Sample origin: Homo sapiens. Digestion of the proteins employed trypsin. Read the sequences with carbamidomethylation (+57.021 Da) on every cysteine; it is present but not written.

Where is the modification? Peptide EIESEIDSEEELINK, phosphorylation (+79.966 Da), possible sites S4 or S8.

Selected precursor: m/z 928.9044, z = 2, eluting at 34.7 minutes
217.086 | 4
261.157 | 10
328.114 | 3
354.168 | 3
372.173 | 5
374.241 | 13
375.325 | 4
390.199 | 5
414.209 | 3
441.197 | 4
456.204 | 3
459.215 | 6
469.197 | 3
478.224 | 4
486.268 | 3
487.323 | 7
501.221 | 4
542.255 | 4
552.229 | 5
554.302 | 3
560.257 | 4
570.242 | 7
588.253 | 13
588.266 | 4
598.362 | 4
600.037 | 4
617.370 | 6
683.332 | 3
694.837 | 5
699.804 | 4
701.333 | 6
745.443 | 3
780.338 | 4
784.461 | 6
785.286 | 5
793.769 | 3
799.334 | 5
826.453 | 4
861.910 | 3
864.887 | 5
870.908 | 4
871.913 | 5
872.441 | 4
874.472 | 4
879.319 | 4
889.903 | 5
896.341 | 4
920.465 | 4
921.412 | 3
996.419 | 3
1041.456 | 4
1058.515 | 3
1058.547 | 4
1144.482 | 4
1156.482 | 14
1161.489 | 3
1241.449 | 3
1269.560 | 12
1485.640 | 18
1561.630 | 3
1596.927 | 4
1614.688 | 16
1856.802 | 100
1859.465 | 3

Modification site S8, peptide EIESEIDS[Phospho]EEELINK. The fragment evidence, b5 at 588.253, y9 at 1156.482 and y10 at 1269.560, agrees with S8 but not with S4.

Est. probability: 99%
Interpreted peaks: 261.157 y2; 354.168 b3-H2O; 372.173 b3; 374.241 y3; 441.197 b4-H2O; 459.215 b4; 487.323 y4; 501.221 internal-EEEL; 560.257 a5; 570.242 b5-H2O; 588.253 b5; 598.362 y5-H2O; 683.332 b6-H2O; 699.804 y11²⁺; 701.333 b6; 799.334 y13-NH3²⁺; 1041.456 y8; 1058.515 y9-H3PO4; 1156.482 y9; 1241.449 b10; 1269.560 y10; 1485.640 y12; 1614.688 y13; 1856.802 p